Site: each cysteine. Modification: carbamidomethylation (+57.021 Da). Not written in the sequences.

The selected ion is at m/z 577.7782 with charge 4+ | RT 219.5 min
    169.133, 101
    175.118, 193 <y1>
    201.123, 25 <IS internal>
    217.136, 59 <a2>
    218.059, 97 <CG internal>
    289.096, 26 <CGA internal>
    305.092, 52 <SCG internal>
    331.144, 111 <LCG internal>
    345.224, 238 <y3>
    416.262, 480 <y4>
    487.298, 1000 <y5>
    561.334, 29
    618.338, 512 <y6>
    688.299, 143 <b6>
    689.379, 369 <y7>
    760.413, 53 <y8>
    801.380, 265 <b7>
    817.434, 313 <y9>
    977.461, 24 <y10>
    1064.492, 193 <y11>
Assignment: LMQEEGILCGISCGAAMAAAVR, very high, 99%
Mods: only the fixed ones; Elemental formula: C94H162N28O31S4; Calculated mass: 2307.0844 Da; Cleavages seen: 12 of 21; Protein: Cysteine synthase (cysK, Q88E95); Location: 263-284; Measured neutral mass: 2307.084 Da; Order not shown by the fragments: L1-G6, L8-I11, A20-V21

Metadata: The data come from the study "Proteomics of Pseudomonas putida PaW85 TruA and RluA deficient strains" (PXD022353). Sample from Pseudomonas putida KT2440. Sample details: strain: PaW85 (KT2440 isogenic); material: whole cells; genotype: rluA deletion; medium: M9 glucose + casamino acids; time: mid-log phase. The peptides result from digestion with trypsin. Tandem mass spectra were obtained on LTQ Orbitrap XL.